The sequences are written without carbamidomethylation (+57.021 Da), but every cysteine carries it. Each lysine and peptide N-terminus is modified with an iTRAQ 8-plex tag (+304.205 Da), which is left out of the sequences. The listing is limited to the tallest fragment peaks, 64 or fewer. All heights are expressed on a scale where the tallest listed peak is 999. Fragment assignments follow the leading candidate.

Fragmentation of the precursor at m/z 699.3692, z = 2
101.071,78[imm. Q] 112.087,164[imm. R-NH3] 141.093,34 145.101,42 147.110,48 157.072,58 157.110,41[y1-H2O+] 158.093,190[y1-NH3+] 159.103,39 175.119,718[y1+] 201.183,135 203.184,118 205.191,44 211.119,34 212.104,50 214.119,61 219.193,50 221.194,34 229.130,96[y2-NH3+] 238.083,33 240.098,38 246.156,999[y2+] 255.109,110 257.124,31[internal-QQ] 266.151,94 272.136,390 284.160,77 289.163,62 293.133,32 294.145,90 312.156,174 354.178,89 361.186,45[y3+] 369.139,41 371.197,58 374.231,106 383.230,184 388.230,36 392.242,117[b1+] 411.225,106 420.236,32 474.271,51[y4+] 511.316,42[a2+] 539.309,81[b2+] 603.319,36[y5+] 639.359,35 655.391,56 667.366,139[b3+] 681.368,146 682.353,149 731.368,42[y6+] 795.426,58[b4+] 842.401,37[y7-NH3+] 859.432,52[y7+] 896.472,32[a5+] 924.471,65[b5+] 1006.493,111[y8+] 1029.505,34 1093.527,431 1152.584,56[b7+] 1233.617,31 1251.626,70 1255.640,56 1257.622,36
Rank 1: SFQQELDAR
Estimated probability: 99%
Alternative assignments: none close
Molecular formula: C53[13C]7H96N17[15N]O20 | Monoisotopic mass: 1396.7253 Da | Explained intensity: 48% | Protein's organism: Capra hircus | Observed mass: 1396.724 Da | Stretches of unproven order: none

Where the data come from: The analysed material came from Capra hircus. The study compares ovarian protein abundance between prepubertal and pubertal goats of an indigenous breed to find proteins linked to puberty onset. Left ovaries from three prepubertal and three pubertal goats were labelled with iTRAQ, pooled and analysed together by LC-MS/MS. Sample details: strain: Anhui white goat; material: ovary; itraq mix: prepubertal and pubertal ovaries. The peptides come from proteins digested with trypsin. Spectra were acquired on Q Exactive HF.